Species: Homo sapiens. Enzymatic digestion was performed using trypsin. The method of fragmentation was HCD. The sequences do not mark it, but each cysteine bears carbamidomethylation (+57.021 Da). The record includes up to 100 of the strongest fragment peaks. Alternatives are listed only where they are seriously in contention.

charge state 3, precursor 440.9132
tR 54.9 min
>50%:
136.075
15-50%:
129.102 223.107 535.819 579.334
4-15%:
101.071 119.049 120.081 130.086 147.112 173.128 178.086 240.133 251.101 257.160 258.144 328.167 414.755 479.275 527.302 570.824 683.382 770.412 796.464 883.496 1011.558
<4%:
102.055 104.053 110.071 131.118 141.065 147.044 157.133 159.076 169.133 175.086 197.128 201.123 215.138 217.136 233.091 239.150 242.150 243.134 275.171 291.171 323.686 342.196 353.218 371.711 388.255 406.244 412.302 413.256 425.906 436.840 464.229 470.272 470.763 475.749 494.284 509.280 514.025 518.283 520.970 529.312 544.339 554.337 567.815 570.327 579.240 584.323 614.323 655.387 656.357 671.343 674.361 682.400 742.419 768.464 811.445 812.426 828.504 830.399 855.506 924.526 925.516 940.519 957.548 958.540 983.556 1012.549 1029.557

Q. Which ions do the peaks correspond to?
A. 147.112 is y1 | 275.171 is y2 | 388.255 is y3 | 544.339 is y5 | 828.504 is y7 | 414.755 is y7++ | 957.548 is y8 | 479.275 is y8++ | 535.819 is y9++ | 579.334 is y10++ | 251.101 is b2 | 129.102 is y1-H2O | 130.086 is y1-NH3 | 257.160 is y2-H2O | 258.144 is y2-NH3 | 406.244 is y7-NH3++ | 940.519 is y8-NH3 | 470.272 is y8-H2O++ | 470.763 is y8-NH3++ | 527.302 is y9-NH3++ | 570.327 is y10-H2O++ | 570.824 is y10-NH3++ | 233.091 is b2-H2O | 223.107 is a2 | 173.128 is int SL-CO | 201.123 is int SL | 215.138 is int LE-CO | 242.150 is int LQ | 243.134 is int LE | 101.071 is imm. Q | 102.055 is imm. E | 136.075 is imm. Y

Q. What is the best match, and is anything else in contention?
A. YSLEQRGVLQK
Estimated confidence: confident, 99%
Also possible: -